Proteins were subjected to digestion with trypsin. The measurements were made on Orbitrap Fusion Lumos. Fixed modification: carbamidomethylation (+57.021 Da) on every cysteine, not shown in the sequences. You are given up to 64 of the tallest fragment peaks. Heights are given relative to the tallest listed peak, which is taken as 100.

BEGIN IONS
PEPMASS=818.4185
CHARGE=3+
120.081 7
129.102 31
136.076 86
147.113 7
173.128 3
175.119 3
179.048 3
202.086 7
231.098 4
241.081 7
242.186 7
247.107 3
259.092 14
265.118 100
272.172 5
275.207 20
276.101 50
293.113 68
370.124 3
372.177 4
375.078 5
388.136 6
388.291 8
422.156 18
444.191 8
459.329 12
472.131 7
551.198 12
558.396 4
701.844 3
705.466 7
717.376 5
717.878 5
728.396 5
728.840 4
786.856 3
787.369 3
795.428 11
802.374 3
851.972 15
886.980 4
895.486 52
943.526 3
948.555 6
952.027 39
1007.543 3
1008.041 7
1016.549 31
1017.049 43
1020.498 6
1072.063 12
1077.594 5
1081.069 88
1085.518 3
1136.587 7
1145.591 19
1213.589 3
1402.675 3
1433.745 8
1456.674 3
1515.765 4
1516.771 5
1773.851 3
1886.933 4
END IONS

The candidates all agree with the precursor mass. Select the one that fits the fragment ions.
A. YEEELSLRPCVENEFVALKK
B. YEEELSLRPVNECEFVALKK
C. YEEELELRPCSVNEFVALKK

Final answer: A, YEEELSLRPCVENEFVALKK.

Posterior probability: 99%
Annotation: 120.081 -> immonium F, 129.102 -> y1-H2O, 136.076 -> immonium Y, 147.113 -> y1, 231.098 -> internal EE-CO, 241.081 -> internal EE-H2O, 242.186 -> internal LK, 259.092 -> internal EE, 265.118 -> a2, 275.207 -> y2, 293.113 -> b2, 370.124 -> internal EEE-H2O, 372.177 -> internal EEL, 388.136 -> internal EEE, 388.291 -> y3, 422.156 -> b3, 459.329 -> y4, 551.198 -> b4, 558.396 -> y5, 705.466 -> y6, 717.376 -> y12^2, 717.878 -> y12^2 13C, 795.428 -> y13^2, 851.972 -> y14^2, 886.980 -> y15-NH3^2, 895.486 -> y15^2, 948.555 -> y8, 952.027 -> y16^2, 1007.543 -> y17-H2O^2, 1008.041 -> y17-NH3^2, 1016.549 -> y17^2, 1017.049 -> y17^2 13C, 1020.498 -> b8, 1072.063 -> y18-H2O^2, 1077.594 -> y9, 1081.069 -> y18^2, 1136.587 -> y19-H2O^2, 1145.591 -> y19^2, 1433.745 -> y12